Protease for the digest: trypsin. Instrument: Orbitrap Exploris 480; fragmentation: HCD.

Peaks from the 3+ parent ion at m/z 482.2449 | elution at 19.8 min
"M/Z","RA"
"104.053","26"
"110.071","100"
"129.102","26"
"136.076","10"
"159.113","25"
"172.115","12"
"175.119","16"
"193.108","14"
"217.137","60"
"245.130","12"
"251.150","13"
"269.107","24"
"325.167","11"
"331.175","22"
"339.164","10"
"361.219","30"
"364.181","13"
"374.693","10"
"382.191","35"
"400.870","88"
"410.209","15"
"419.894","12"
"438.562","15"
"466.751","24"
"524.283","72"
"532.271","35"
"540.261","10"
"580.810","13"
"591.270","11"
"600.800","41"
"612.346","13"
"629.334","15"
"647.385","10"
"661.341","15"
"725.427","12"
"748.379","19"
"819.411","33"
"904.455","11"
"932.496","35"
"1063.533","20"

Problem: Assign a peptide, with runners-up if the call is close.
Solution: {"MLHMLASHYVSR": "99%"}

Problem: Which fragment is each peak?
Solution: 175.12 -> y1 +R | 361.22 -> y3 +VS | 524.28 -> y4 +Y | 661.34 -> y5 +H | 331.18 -> y5 2+ | 748.38 -> y6 +S | 374.69 -> y6 2+ | 819.41 -> y7 +A | 410.21 -> y7 2+ | 932.50 -> y8 +L | 466.75 -> y8 2+ | 1063.53 -> y9 +M | 532.27 -> y9 2+ | 600.80 -> y10 2+ +H | 400.87 -> y10 3+ | 438.56 -> y11 3+ +L | 245.13 -> b2 +ML | 382.19 -> b3 +H | 364.18 -> b3-H2O | 217.14 -> a2 | 251.15 -> int(LH) | 269.11 -> int(HM) | 104.05 -> M immonium | 110.07 -> H immonium | 136.08 -> Y immonium